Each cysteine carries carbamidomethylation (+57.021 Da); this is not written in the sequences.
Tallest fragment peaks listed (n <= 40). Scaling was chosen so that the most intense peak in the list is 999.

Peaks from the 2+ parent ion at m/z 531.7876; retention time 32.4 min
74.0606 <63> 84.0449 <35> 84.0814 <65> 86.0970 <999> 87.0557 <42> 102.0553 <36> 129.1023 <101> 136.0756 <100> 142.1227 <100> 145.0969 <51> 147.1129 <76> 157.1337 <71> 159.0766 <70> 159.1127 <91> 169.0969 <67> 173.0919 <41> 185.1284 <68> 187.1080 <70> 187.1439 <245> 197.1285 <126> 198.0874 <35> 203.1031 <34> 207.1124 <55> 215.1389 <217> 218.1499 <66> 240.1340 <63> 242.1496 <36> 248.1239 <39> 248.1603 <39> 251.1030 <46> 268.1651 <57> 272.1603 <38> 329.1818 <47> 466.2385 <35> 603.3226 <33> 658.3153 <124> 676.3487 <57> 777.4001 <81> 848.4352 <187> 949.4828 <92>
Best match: ITATADEITK
Certainty: confident, 99%
Mods: none | Theoretical neutral mass: 1061.5605 Da | Precursor error: +0.2 ppm | Explained intensity: 67% | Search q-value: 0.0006 | Organism: Giardia intestinalis | Neutral mass: 1061.561 Da | Termini: one end was not made by the enzyme
Peak annotations: immonium T (74.0606), immonium E-H2O (84.0449), immonium K-NH3 (84.0814), immonium L/I (86.0970), immonium E (102.0553), y1-H2O+ (129.1023), int. TA-CO (145.0969), y1+ (147.1129), int. TA (173.0919), a2+ (187.1439), b2-H2O+ (197.1285), b2+ (215.1389), y2+ (248.1603), b3-H2O+ (268.1651), y9-H2O++ (466.2385), y6+ (676.3487), y7+ (777.4001), y8+ (848.4352), y9+ (949.4828)

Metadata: The material is from Giardia lamblia ATCC 50803. Conditions of this sample: material: trophozoite cells; medium: TYI-S-33; strain: WB-C6; genotype: parental, metronidazole sensitive. Enzyme used for proteolysis: trypsin. The instrument in this experiment was Q Exactive Plus; ions were fragmented by HCD.